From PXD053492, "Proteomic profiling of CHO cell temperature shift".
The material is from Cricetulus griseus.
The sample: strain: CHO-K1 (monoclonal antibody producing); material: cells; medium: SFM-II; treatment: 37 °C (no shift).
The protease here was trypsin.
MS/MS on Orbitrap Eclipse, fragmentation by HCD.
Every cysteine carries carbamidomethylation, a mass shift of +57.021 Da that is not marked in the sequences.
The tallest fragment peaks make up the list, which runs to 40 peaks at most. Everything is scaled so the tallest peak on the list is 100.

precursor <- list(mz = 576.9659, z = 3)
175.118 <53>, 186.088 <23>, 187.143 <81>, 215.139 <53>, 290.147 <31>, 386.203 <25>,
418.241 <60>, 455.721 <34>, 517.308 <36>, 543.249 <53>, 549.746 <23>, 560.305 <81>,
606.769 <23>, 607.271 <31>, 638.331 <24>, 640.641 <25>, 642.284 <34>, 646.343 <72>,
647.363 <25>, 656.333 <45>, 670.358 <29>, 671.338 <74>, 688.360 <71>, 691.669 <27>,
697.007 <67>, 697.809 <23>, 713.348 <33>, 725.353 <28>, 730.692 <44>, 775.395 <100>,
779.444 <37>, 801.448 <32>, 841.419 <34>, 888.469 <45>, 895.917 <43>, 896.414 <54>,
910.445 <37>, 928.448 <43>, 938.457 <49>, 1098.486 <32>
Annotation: 386.203 [y3-H2O] | 455.721 [b8-H2O^2+] | 543.249 [b4] | 560.305 [y5] | 638.331 [b5-H2O] | 656.333 [b5] | 670.358 [y6-H2O] | 671.338 [y6-NH3] | 688.360 [y6] | 713.348 [b6] | 801.448 [y7] | 841.419 [b7] | 888.469 [y8] | 910.445 [b8-H2O] | 928.448 [b8]
Best match: QREELGQSLQGVEQK [99%]
Precursor mass error: -2.5 ppm; Matched intensity: 38%; Bond coverage: 7 of 14; Source protein: Cytoskeleton-associated protein 4 isoform X2 (Ckap4, A0A9J7F639); Taxon: Cricetulus griseus; Observed mass: 1727.876 Da
Probable co-eluting peptide: LTGIKHELQANCYEEVKDR [z=4] - 175.118 [y1] | 215.139 [b2] | 290.147 [y2] | 418.241 [y3] | 517.308 [y4] | 775.395 [y6] | 779.444 [b7] | 938.457 [y7] | 1098.486 [y8]